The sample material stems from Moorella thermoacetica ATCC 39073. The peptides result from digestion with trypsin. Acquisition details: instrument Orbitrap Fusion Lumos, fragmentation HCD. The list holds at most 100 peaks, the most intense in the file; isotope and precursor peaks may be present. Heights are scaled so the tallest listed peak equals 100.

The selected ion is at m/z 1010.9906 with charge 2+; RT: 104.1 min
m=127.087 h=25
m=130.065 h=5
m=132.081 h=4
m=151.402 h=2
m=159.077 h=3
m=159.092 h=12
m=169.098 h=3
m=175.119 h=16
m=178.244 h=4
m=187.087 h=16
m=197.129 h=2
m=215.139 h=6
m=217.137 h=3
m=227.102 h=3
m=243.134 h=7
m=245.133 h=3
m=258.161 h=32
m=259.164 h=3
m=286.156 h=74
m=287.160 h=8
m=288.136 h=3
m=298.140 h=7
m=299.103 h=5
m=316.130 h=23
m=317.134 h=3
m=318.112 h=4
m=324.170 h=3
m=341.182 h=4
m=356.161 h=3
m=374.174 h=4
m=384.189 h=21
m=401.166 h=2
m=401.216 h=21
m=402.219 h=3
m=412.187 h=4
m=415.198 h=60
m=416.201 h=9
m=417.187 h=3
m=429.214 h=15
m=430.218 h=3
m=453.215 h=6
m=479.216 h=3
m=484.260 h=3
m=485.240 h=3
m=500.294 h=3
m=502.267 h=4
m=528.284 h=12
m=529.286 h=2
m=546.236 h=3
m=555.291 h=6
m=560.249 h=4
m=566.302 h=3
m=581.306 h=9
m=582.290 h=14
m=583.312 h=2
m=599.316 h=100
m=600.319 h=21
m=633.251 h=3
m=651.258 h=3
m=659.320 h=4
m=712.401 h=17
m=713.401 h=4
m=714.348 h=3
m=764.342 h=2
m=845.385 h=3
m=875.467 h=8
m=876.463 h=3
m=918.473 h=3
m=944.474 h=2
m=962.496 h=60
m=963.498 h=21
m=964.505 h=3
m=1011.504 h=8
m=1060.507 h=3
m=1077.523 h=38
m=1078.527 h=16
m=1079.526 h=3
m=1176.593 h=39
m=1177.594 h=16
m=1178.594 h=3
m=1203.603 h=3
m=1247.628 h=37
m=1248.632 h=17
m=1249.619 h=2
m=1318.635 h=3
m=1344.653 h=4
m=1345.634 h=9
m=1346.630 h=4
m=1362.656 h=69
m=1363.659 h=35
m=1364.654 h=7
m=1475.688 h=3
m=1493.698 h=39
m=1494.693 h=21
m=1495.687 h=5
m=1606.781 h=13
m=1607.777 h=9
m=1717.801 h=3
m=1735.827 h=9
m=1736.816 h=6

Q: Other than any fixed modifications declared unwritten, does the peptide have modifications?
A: No, none.

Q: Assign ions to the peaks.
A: 599.316: y5, 286.156: b2, 1362.656: y12, 962.496: y8, 415.198: b3, 1493.698: y13, 1176.593: y10, 1077.523: y9, 1247.628: y11, 1363.659: y12+i, 258.161: a2, 316.130: int. WE, 600.319: y5+i, 1494.693: y13+i, 963.498: y8+i, 384.189: y3-NH3, 401.216: y3, 1248.632: y11+i, 712.401: y6, 1078.527: y9+i, 175.119: y1, 1177.594: y10+i, 429.214: int. WEL, 582.290: y5-NH3, 1606.781: y14, 159.092: Imm-W, 528.284: b4, 416.201: b3+i, 1345.634: y12-NH3, 581.306: y5-H2O, 1607.777: y14+i, 1735.827: y15, 875.467: y7, 287.160: b2+i, 243.134: int. EL, 1364.654: y12+2i, 1736.816: y15+i, 215.139: int. EL-CO, 1495.687: y13+2i, 502.267: y4, 374.174: int. ELM, 713.401: y6+i, 1344.653: y12-H2O, 318.112: int. MDA, 659.320: b5, 1346.630: y12-NH3+i, 845.385: b7, 430.218: int. WEL+i, 227.102: int. PE, 217.137: int. LM-CO, 259.164: a2+i, 485.240: y4-NH3, 1079.526: y9+2i, 1178.594: y10+2i, 245.133: int. LM, 1475.688: y13-H2O, 1060.507: y9-NH3, 876.463: y7+i, 402.219: y3+i, 317.134: int. WE+i, 964.505: y8+2i, 479.216: int. DSYI, 288.136: int. WE-CO, 529.286: b4+i, 401.166: int. DAVD

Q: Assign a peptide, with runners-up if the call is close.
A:
1. VWELMDAVDSYIPTPER - 99%